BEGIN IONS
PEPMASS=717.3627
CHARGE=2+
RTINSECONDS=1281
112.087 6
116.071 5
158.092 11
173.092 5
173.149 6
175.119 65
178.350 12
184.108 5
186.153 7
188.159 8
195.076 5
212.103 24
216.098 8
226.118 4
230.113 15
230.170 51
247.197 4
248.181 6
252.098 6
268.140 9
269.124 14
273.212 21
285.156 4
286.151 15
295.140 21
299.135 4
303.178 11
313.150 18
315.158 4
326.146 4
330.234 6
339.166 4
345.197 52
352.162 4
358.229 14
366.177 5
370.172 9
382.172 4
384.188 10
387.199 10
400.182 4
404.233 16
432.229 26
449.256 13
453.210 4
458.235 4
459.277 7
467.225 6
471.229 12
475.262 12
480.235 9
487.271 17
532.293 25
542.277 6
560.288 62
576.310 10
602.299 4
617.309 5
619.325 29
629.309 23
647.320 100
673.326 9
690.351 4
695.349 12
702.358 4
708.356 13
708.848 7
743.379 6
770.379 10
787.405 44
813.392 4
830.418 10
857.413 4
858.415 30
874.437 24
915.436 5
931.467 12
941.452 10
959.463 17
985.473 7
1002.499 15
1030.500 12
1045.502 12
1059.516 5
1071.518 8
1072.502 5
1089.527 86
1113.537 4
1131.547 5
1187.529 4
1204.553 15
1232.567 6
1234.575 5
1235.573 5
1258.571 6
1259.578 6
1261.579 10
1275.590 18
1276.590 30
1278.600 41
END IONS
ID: (+229.16)-DSQSPNTATQR [very high]
PTMs: a TMT 6/10/11-plex tag on the N-terminus | Bond coverage: 10 of 10 | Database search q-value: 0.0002 | Neutral mass: 1432.711 Da
Ions assigned:
ion	m/z
y1	175.119
y2	303.178
y4	475.262
y5	576.310
y6	690.351
y7	787.405
y8	874.437
y9	1002.499
y10	1089.527
b1	345.197
b2	432.229
b3	560.288
b4	647.320
b6	858.415
b7	959.463
b8	1030.500
b9	1131.547
y1-NH3	158.092
y2-NH3	286.151
y3-NH3	387.199
y4-NH3	458.235
y6-NH3	673.326
y7-NH3	770.379
y8-NH3	857.413
y9-NH3	985.473
y10-H2O	1071.518
y10-NH3	1072.502
b3-H2O	542.277
b4-H2O	629.309
b7-H2O	941.452
b9-H2O	1113.537
a2	404.233
a3	532.293
a4	619.325
a6	830.418
a7	931.467
precursor-H2O++	708.356
precursor-NH3++	708.848
int. TA	173.092
int. PN-CO	184.108
int. PN	212.103
int. SQ	216.098
int. TQ	230.113
int. QSP-H2O	295.140
int. SPN	299.135
int. QSP	313.150
int. PNTA	384.188
int. SQSP	400.182
R-NH3 immonium	112.087
tag ion	230.170

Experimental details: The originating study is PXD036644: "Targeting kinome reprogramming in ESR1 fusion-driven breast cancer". Species in the dataset: Homo sapiens and Mus musculus. The study profiles proteome, phosphoproteome and enriched kinome of estrogen receptor-positive breast cancer patient-derived xenograft tumors, including ESR1 fusion-driven models, to find kinase reprogramming that could be targeted. Tumors were compared in multiplexed TMT experiments with deep fractionation and by targeted kinobead assays. Experimental condition: material: patient-derived xenograft tumor; clinical group: ER-positive breast cancer; fraction: 05. The peptides result from digestion with trypsin. Recorded with HCD fragmentation (instrument: LTQ Orbitrap).